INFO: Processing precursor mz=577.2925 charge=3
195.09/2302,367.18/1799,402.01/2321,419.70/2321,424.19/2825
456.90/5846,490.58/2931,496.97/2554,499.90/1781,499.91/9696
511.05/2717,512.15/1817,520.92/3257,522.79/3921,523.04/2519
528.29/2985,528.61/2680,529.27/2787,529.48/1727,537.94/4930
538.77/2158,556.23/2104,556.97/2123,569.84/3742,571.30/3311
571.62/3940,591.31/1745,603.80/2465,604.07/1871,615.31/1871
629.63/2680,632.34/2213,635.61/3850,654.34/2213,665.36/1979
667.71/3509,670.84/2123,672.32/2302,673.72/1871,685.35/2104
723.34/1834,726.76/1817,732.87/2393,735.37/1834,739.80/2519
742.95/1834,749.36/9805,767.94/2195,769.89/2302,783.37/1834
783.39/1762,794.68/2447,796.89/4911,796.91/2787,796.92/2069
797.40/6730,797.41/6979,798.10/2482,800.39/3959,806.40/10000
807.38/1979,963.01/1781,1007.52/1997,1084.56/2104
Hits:
1. HGATGKGNDQVRFELT | 0.99
Theoretical neutral mass: 1728.8543 Da; Error: +0.8 ppm; Intensity explained: 22%; Protein's organism: Mus musculus; Residues whose order the peaks leave open: T4-G5, K6-N8, Q10-V11, R12-E14, L15-T16
Assigned peaks: {"b14++": 749.36, "b15-NH3++": 797.40, "p-NH3+++": 571.62, "p-H2O+++": 571.30, "b5": 424.19, "y15++": 796.91, "y13++": 732.87, "b9++": 419.70, "b2": 195.09, "y8": 1007.52, "y5": 665.36, "b7-H2O": 591.31}

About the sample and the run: Species of origin: Mus musculus. Conditions of this sample: material: liver; extract: endogenous peptide extract. Enzyme: none (no digestion step). The peptides were measured on timsTOF HT.